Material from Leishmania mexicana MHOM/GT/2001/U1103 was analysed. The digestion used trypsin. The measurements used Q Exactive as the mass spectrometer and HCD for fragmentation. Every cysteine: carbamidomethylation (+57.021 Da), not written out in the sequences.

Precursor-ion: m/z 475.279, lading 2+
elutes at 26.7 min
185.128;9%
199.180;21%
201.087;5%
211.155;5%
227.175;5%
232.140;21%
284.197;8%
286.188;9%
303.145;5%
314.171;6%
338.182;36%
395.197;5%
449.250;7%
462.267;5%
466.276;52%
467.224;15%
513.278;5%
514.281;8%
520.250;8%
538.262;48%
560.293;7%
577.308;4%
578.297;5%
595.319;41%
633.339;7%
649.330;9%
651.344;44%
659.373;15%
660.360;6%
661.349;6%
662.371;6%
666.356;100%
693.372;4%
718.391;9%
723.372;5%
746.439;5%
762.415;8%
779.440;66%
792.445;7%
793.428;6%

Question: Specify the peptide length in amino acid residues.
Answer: The peptide has 8 residues.

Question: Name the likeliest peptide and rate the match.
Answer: GILAEYRK
Confidence: very strong, 99%
Alternatives: -

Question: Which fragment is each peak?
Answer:
185.128,int LA
199.180,int IL-CO
201.087,int AE
227.175,int IL
284.197,b(3)
286.188,y(2)-NH3
314.171,int LAE
449.250,y(3)-NH3
466.276,y(3)
520.250,int AEYR
577.308,y(4)-H2O
578.297,y(4)-NH3
595.319,y(4)
649.330,y(5)-NH3
666.356,y(5)
762.415,y(6)-NH3
779.440,y(6)

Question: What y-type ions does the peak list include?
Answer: y3, y4, y5 and y6.

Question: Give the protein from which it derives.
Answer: ATPase alpha subunit (LMXM_05_0510, E9AKF7), residues 514 to 521; number of other genes with the same peptide: 1.

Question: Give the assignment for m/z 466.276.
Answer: m/z 466.276 is labelled y(3), which refers to the last 3 residues (YRK), charge 1+.